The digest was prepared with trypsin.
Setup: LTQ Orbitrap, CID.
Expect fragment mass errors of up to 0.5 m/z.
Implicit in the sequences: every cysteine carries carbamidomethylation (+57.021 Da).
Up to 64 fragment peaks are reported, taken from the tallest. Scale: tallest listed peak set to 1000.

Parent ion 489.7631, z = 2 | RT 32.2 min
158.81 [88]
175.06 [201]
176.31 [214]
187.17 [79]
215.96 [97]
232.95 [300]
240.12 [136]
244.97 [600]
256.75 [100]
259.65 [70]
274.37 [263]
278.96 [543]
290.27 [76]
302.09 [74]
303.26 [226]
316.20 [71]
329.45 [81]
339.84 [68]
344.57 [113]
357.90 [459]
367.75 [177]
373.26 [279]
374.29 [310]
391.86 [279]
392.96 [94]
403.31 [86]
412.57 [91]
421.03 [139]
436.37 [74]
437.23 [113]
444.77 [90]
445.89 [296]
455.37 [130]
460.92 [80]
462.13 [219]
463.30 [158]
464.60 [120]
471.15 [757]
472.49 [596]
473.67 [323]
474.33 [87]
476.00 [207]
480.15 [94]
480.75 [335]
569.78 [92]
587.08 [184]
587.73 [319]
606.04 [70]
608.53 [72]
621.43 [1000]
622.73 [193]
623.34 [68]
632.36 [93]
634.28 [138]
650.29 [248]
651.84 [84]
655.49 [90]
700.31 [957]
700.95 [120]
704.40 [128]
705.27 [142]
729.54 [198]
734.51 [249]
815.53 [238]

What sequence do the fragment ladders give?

The precursor has m/z 489.7631 and charge 2+, which gives a neutral mass of 977.512 Da.

The y ladder begins at 19.018 (water plus a proton) and is read from the C-terminus:
y1 175.06: +156.04 = R
y3 373.26: +198.20 = a gap, perhaps P + T, or V + V
y ion 700.31: +327.05 = a stretch that the mass alone does not identify
y ion 815.53: +115.22 = D
The last y ion falls 162.99 short of MH+, which corresponds to Y

b ions, from the N-terminus, starting at a proton (1.007):
b2 278.96: +277.95 = a gap, perhaps D + Y, or F + M, or M + M(+15.99)
b ion 606.04: +327.08 = a stretch that the mass alone does not identify
b ion 705.27: +99.23 = V
Delta mass, final b ion to full peptide (MH+ minus water): 255.24 = a gap, perhaps R + V

Across the two ladders, b 705.27 to the complement of y 175.06: 99.20 = V

What the steps support is YD<327.08>VVR; they leave the rest open.

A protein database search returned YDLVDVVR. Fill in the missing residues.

327.08: LVD, 327.179 by calculation
Its calculated mass is 977.518 Da, and the precursor gives 977.512.

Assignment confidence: 0.90
Marked peaks: y6 at 700.31, y4++ at 244.97, b2 at 278.96, prec-H2O++ at 480.75, b3-H2O at 374.29, y3 at 373.26, y7 at 815.53, y1 at 175.06, b6 at 705.27, b5 at 606.04